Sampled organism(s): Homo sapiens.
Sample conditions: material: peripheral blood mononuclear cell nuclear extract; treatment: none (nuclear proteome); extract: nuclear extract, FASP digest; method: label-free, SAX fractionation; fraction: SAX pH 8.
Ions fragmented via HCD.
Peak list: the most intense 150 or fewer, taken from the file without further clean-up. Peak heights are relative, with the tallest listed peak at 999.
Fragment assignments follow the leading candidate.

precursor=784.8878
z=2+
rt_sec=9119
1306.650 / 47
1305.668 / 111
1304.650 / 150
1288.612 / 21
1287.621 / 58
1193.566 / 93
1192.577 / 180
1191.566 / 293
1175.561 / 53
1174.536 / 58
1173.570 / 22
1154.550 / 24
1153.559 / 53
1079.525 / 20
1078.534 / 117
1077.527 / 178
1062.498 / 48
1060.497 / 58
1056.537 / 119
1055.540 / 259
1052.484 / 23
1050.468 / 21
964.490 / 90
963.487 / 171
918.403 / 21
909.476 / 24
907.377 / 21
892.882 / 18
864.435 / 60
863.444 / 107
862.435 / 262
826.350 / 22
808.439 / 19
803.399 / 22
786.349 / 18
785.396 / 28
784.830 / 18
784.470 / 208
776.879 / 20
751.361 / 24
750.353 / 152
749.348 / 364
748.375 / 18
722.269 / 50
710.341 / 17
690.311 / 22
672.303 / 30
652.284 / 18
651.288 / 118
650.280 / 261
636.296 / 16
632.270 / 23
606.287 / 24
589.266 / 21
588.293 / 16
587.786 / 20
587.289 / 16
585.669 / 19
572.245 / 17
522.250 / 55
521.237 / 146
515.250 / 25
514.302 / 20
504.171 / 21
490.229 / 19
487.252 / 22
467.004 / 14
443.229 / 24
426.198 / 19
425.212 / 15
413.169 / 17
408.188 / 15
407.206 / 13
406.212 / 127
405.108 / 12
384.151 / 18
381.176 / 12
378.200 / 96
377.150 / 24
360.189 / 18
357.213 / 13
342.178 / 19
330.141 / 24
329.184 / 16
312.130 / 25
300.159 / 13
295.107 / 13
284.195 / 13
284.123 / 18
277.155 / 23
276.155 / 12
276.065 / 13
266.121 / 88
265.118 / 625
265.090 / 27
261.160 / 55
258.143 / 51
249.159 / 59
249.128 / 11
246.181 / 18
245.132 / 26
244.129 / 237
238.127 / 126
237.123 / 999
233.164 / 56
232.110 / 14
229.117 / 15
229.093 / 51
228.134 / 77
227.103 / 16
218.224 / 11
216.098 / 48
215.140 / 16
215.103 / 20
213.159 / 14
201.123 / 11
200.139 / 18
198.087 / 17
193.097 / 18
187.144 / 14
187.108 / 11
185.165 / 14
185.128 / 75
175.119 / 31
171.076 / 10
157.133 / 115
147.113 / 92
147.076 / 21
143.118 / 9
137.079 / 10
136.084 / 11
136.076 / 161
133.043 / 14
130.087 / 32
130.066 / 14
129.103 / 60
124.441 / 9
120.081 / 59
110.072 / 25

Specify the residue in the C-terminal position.
K (lysine).

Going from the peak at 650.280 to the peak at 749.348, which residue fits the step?
The two peaks differ by 99.068; this matches valine (V), residue mass 99.068.

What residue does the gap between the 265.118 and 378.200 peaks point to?
Gap: 113.082 | Match: leucine or isoleucine (L/I) | Residue mass: 113.084

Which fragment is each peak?
- 147.113: y1 +K
- 246.181: y2 +V
- 406.212: y3 +C(cam)
- 521.237: y4 +D
- 650.280: y5 +E
- 749.348: y6 +V
- 862.435: y7 +L
- 963.487: y8 +T
- 1077.527: y9 +N
- 1191.566: y10 +N
- 1304.650: y11 +L
- 265.118: b2 +TY
- 378.200: b3 +L
- 606.287: b5 +NN
- 129.103: y1-H2O
- 130.087: y1-NH3
- 632.270: y5-H2O
- 1060.497: y9-NH3
- 1174.536: y10-NH3
- 1287.621: y11-NH3
- 360.189: b3-H2O
- 589.266: b5-NH3
- 690.311: b6-NH3
- 803.399: b7-NH3
- 237.123: a2
- 185.165: int. LV-CO
- 187.144: int. TL-CO
- 198.087: int. NT-H2O
- 200.139: int. LN-CO
- 201.123: int. VE-CO
- 213.159: int. LV
- 215.140: int. TL
- 216.098: int. NT
- 228.134: int. LN
- 229.093: int. NN
- 229.117: int. VE
- 249.159: int. YL-CO
- 276.065: int. DC(cam)
- 277.155: int. YL
- 312.130: int. NNT-H2O
- 329.184: int. NTL
- 330.141: int. NNT
- 342.178: int. LNN
- 405.108: int. EDC(cam)
- 133.043: imm. C(cam)
- 136.076: imm. Y
- 137.079: imm. Y iso1
- 238.127: a2 iso1
- 266.121: b2 iso1
- 651.288: y5 iso1
- 750.353: y6 iso1
- 751.361: y6 iso2
- 863.444: y7 iso1
- 964.490: y8 iso1
- 1078.534: y9 iso1
- 1192.577: y10 iso1

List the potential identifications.
TYLNNTLVEDC(cam)VK
Estimated probability: 0.99

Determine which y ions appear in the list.
y1, y2, y3, y4, y5, y6, y7, y8, y9, y10 and y11.

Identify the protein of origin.
Serine-protein kinase ATM (ATM, Q13315), residues 1716 to 1728.

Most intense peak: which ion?
Identity of m/z 237.123: a2 - the first 2 residues (TY), charge 1+, minus CO.

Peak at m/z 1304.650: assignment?
Peak m/z 1304.650 -> y11: the last 11 residues (LNNTLVEDCVK), charge 1+.